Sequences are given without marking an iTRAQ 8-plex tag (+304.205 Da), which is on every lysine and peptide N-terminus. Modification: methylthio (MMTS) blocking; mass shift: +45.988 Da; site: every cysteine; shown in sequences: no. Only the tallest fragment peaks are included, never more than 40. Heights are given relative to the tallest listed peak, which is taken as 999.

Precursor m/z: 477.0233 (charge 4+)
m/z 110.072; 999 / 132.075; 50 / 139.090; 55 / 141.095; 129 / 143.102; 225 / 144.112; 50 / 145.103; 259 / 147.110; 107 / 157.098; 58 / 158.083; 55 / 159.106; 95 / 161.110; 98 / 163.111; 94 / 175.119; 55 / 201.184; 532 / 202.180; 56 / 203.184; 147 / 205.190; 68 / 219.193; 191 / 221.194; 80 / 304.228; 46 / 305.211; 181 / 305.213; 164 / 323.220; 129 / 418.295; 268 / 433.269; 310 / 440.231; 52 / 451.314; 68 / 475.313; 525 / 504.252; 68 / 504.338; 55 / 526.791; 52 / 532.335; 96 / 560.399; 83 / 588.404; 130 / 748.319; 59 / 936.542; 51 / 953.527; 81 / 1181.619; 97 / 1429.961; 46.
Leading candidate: LGIHEDSQNRK
Conf.: confident, 98%
Other possibilities: none in contention
Modified residues: only the fixed ones
Chemical formula: C67[13C]14H137N25[15N]2O25
Precursor mass error: -2.5 ppm
Cleavages seen: 5 of 10
Protein: Heat shock protein HSP 90-alpha (HSP90AA1, P07900)
Location: 447-457
Order taken from the database: H4-D6, S7-R10
Matched peaks: 110.072 (imm. H); 305.211 (intact tag); 418.295 (b(1)); 451.314 (y(1)); 475.313 (b(2)); 560.399 (a(3)); 588.404 (b(3)); 936.542 (y(5))

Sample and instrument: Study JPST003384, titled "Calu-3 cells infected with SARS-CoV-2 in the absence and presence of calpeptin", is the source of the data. Source species: Homo sapiens. Experimental condition: strain: Calu-3; material: cells. Digestion: trypsin. Measurements were performed with TripleTOF 5600 as the instrument.